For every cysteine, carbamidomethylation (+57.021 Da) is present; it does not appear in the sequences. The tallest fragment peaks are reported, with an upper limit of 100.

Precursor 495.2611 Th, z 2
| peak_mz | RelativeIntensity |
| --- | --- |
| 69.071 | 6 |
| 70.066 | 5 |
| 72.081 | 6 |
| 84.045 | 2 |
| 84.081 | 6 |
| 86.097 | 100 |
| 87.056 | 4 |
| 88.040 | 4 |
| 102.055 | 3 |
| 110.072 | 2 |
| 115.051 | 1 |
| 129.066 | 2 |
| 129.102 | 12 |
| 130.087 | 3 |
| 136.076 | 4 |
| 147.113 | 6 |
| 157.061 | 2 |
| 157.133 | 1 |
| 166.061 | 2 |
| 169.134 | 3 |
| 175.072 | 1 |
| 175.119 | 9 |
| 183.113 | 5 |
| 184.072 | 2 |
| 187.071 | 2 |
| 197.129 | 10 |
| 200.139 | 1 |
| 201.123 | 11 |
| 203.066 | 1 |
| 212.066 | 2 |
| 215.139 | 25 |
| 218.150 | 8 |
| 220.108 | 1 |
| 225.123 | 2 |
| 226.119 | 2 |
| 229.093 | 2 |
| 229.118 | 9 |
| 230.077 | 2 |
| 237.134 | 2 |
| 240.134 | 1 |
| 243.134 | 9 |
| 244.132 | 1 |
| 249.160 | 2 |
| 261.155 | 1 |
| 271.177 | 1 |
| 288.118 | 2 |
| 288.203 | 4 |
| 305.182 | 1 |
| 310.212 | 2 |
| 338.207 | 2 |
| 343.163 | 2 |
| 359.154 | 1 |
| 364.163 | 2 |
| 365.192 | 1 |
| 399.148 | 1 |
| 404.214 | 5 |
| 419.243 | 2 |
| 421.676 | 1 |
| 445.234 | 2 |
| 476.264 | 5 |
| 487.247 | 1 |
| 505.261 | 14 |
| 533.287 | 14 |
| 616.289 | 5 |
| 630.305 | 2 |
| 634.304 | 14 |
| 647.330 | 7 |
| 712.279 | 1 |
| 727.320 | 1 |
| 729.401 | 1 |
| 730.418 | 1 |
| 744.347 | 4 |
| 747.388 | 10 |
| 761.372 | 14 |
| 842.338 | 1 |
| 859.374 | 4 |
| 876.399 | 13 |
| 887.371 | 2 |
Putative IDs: {"EIIETGEAK": "confident"}
PTMs: none | Molecular formula: C42H72N10O17 | Mass error: -0.0 ppm | Backbone bonds with an ion: 6 of 8 | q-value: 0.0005 | Protein match: Aspartate-semialdehyde dehydrogenase (asd, D8DZH7) | Taxon: Segatella baroniae | Measured neutral mass: 988.508 Da
Fragment matches: 84.045 (imm E-H2O); 84.081 (imm K-NH3); 86.097 (imm L/I); 102.055 (a1); 129.102 (y1-H2O); 130.087 (y1-NH3); 147.113 (y1); 187.071 (internal-GE); 200.139 (y2-H2O); 201.123 (y2-NH3); 215.139 (a2); 218.150 (y2); 225.123 (b2-H2O); 243.134 (b2); 244.132 (y5-H2O²⁺); 288.118 (internal-ETG); 338.207 (b3-H2O); 359.154 (internal-TGEA); 365.192 (y7-H2O²⁺); 404.214 (y4); 487.247 (y5-H2O); 505.261 (y5); 616.289 (y6-H2O); 634.304 (y6); 747.388 (y7)

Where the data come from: The sample derives from Segatella baroniae B14. Sample details: strain: B14; material: cells; medium: M2-B. For digestion, trypsin was used. For these measurements the instrument was Q Exactive HF and fragmentation was done by HCD.